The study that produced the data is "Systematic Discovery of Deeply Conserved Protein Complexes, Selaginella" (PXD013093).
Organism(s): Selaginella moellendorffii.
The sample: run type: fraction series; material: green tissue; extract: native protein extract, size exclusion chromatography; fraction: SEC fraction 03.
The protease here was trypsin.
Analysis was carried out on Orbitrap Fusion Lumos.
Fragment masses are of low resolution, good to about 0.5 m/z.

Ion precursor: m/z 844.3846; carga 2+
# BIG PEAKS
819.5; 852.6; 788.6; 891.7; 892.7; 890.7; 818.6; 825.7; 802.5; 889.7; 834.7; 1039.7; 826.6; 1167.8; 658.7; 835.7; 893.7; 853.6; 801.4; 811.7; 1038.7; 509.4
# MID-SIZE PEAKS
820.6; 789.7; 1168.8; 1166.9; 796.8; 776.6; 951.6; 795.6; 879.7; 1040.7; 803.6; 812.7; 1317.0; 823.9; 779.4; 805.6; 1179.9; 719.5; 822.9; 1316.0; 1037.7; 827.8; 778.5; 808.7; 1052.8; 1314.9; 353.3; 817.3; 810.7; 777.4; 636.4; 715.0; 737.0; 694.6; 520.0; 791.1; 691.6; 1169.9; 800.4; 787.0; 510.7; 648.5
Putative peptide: YNDENTVPFVTM(ox)NK, 90%
Molecular formula: C73H110N18O26S | Calculated monoisotopic mass: 1686.7559 Da | Explained intensity: 12% | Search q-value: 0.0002
Labelled peaks: y4+ (509.4), b5+ (636.4), y11++ (648.5), y7+ (852.6), y7+ iso1 (853.6), y8+ (951.6)